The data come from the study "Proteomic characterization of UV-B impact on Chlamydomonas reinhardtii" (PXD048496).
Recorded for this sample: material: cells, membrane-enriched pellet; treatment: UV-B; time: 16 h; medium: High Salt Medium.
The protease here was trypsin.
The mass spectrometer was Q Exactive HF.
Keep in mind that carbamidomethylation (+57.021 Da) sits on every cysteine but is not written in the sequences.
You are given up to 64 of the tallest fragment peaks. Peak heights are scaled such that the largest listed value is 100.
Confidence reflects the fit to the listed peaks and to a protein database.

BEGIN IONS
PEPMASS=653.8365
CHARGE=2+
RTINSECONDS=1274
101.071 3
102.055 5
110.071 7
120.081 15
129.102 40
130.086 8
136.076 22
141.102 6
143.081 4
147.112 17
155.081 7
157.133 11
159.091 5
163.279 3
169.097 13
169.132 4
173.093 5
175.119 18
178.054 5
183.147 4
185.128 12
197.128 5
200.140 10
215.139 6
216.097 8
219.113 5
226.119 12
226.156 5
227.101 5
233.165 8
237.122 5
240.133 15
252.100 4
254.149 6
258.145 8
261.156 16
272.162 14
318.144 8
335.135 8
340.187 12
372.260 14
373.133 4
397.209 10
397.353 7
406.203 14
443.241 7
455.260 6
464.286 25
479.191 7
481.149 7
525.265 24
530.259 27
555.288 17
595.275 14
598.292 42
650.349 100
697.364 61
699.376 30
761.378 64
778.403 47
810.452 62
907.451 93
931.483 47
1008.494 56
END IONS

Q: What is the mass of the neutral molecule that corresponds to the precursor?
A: The calculation (m/z − 1.00728) × 2 returns 1305.658 Da.

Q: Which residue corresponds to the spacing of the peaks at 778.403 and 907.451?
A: For a gap of 129.048, the match is glutamate (E), with residue mass 129.043.

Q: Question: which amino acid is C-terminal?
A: That is lysine (K).

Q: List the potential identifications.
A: LANTEQGEFGLK - 0.99

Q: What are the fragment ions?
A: y6 at 650.349, y8 at 907.451, y7-NH3 at 761.378, y9 at 1008.494, y7 at 778.403, y1-H2O at 129.102, y4 at 464.286, y1 at 147.112, immonium F at 120.081, b2 at 185.128, a2 at 157.133, y1-NH3 at 130.086, immonium E at 102.055, immonium Q at 101.071

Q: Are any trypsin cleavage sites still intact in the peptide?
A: None present.

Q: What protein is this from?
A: Pherophorin domain-containing protein (CHLRE_02g077550v5, A8IA98), residues 140 to 151.